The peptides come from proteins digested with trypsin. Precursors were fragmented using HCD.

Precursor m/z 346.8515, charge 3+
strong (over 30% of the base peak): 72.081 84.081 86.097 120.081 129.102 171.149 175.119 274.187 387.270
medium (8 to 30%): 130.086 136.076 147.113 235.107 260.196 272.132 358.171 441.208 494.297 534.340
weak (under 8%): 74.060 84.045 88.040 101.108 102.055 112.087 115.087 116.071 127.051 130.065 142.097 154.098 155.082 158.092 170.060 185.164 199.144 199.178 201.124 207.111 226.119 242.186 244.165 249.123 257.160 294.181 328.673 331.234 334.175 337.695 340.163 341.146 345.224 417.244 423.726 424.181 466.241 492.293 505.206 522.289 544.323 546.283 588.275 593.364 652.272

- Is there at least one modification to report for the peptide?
  Yes, oxidation on M4.

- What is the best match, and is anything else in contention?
  KNDM(+15.99)FLVR
Confidence in the match: near certain

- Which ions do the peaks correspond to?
  imm. V	72.08
imm. K-NH3	84.08
imm. L/I	86.10
imm. D	88.04
a1	101.11
imm. R-NH3	112.09
imm. F	120.08
y1-NH3	158.09
y1	175.12
b2-NH3	226.12
y2-NH3	257.16
y2	274.19
b3-H2O	340.16
b3-NH3	341.15
b3	358.17
y3	387.27
b4-CH4SO	441.21
b4	505.21
y4	534.34
b5-CH4SO	588.28
b5	652.27

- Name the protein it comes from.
  Vesicle-fusing ATPase (PANT1444_LOCUS8170, A0A7S0HIX5, Phaeocystis antarctica), residues 142 to 149 (other genes whose proteins hold it: 1).

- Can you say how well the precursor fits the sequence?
  Computed m/z 346.8515, giving -0.1 ppm error.

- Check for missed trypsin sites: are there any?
  The enzyme failed to cut after K1, giving a count of 1.